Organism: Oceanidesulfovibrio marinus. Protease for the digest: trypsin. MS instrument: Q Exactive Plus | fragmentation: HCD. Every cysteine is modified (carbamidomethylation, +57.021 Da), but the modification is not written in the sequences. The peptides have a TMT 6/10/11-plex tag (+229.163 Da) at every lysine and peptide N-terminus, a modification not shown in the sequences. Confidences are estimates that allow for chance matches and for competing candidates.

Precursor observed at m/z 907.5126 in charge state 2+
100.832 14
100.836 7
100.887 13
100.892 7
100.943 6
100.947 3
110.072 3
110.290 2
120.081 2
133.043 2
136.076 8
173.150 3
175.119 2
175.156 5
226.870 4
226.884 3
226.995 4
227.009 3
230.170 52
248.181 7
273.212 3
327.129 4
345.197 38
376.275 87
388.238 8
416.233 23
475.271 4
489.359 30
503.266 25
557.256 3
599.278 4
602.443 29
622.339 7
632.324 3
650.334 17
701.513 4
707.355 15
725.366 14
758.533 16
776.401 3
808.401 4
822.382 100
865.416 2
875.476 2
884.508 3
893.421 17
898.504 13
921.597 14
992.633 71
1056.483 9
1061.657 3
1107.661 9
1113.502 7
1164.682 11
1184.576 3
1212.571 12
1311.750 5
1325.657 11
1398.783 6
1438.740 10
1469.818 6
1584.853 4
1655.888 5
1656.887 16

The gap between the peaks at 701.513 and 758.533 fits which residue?
Observed 57.020, residue mass 57.021, matched to glycine (G).

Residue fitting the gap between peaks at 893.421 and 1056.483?
The interval measures 163.062 and matches tyrosine (Y), residue mass 163.063.

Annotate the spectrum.
  822.382 b6+
  376.275 y1+
  992.633 y7+
  230.170 tag ion
  345.197 b1+
  489.359 y2+
  602.443 y3+
  503.266 b3+
  416.233 b2+
  650.334 b4+
  893.421 b7+
  758.533 y5+
  707.355 b5+
  921.597 y6+
  898.504 prec-H2O++
  1212.571 b10+
  1164.682 y9+
  1325.657 b11+
  1438.740 b12+
  1107.661 y8+
  1056.483 b8+
  136.076 immonium Y
  388.238 a2+
  622.339 a4+
  1113.502 b9+
  1469.818 y12+
  1398.783 y11+
  1311.750 y10+
  701.513 y4+
  475.271 a3+
  632.324 b4-H2O+
  1184.576 a10+
  120.081 immonium F

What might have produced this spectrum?
DASFGN(deam)AYGVLIK 0.99

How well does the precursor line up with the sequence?
The error is +4.4 ppm, given a calculated m/z of 907.5086.

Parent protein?
Thiol peroxidase (E8L03_05080, A0ABX6NCN0), residues 115 to 127 (other genes whose proteins hold it: 1).

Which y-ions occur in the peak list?
y1, y2, y3, y4, y5, y6, y7, y8, y9, y10, y11 and y12.